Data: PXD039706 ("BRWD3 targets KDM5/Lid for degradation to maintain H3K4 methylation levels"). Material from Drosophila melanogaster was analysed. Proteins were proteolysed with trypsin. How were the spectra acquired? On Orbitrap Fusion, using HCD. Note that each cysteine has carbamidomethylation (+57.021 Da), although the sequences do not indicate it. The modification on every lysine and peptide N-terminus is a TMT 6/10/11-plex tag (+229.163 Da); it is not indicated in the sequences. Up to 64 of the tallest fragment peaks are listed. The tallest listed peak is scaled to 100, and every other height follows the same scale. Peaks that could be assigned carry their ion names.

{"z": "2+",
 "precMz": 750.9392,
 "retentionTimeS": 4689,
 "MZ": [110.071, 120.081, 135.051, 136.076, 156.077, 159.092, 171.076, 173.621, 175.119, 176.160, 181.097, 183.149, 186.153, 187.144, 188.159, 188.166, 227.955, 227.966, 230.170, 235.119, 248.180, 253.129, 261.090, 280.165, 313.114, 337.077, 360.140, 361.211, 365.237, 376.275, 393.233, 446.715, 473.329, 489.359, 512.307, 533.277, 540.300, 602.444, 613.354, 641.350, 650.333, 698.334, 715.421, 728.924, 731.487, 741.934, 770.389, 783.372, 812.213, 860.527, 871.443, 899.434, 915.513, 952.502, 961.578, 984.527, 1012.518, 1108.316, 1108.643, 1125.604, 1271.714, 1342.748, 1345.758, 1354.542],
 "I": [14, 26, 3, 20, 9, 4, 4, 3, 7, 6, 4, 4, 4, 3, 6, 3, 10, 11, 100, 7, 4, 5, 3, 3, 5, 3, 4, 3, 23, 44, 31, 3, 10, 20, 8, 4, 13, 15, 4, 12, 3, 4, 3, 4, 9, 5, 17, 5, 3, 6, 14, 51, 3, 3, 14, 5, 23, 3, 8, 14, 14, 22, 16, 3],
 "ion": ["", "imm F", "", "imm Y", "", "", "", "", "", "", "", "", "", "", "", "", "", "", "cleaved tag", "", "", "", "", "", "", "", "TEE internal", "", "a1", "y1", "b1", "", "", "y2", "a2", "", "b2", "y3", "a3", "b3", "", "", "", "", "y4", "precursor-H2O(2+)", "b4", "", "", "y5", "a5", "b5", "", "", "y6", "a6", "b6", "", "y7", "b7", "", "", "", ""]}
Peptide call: YFTEEILK (99%)
Modifications: only the fixed ones; Calculated monoisotopic mass: 1499.8641 Da; Mass error: -0.2 ppm; Matched intensity: 68%; Bonds covered: 7 of 7; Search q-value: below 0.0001; Organism: Drosophila melanogaster; Precursor neutral mass: 1499.864 Da; Order not fixed by the main ion series: none